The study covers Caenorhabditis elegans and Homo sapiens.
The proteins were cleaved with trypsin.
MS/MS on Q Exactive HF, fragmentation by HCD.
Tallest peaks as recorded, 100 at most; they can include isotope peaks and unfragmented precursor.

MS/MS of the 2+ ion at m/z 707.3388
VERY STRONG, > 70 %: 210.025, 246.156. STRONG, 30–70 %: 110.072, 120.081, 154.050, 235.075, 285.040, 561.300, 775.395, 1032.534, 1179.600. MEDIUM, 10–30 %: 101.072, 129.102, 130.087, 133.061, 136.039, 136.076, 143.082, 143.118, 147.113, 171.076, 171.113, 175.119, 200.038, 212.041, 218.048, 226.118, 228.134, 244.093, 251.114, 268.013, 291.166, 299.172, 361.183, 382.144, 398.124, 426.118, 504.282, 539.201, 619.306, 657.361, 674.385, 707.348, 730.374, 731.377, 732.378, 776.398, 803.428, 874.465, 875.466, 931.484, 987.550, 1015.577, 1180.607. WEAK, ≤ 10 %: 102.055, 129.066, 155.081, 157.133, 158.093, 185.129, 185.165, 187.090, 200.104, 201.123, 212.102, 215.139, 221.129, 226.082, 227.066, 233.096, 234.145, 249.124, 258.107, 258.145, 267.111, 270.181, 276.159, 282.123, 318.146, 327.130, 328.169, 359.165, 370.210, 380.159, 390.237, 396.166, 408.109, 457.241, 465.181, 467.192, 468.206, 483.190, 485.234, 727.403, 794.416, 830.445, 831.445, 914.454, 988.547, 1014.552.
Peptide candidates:
#1 SM[Oxidation]FTQEISLDAR: very strong
Chemical formula: C59H96N16O22S
Precursor mass error: +1.7 ppm
Explained intensity: 31%
Bonds covered: 9 of 11
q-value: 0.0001
Explained peaks:
| m/z | ion |
|---|---|
| 175.119 | y1+ |
| 246.156 | y2+ |
| 361.183 | y3+ |
| 561.300 | y5+ |
| 674.385 | y6+ |
| 803.428 | y7+ |
| 931.484 | y8+ |
| 1032.534 | y9+ |
| 1179.600 | y10+ |
| 235.075 | b2+ |
| 382.144 | b3+ |
| 483.190 | b4+ |
| 158.093 | y1-NH3+ |
| 457.241 | y4-NH3+ |
| 657.361 | y6-NH3+ |
| 914.454 | y8-NH3+ |
| 171.076 | b2-CH4SO+ |
| 318.146 | b3-CH4SO+ |
| 465.181 | b4-H2O+ |
| 101.072 | Imm-Q |
| 102.055 | Imm-E |
| 120.081 | Imm-F |
| 1180.607 | y10+ M+1 |